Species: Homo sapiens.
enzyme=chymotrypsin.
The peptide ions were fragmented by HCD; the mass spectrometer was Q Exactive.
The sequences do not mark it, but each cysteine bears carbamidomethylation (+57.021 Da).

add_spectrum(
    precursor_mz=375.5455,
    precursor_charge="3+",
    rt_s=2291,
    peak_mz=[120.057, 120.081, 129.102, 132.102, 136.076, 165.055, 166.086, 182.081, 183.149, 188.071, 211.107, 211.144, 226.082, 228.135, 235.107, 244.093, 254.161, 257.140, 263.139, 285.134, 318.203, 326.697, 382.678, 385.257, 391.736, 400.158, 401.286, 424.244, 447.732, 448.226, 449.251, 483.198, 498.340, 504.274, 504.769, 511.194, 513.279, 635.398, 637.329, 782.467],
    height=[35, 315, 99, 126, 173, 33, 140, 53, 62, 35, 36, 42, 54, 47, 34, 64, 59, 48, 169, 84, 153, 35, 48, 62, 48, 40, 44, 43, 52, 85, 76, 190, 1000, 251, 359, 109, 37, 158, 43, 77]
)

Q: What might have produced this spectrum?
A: VQDFHPRLL
Chance of being right: 99%

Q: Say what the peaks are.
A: 120.08 is imm(F), 132.10 is y1, 211.11 is b2-NH3, 228.14 is b2, 244.09 is QD internal, 254.16 is PR internal, 257.14 is FH-CO internal, 285.13 is FH internal, 318.20 is y5^2+, 391.74 is y6^2+, 400.16 is DFH internal, 401.29 is y3, 449.25 is y7^2+, 498.34 is y4, 504.27 is y8-H2O^2+, 504.77 is y8-NH3^2+, 513.28 is y8^2+, 635.40 is y5, 782.47 is y6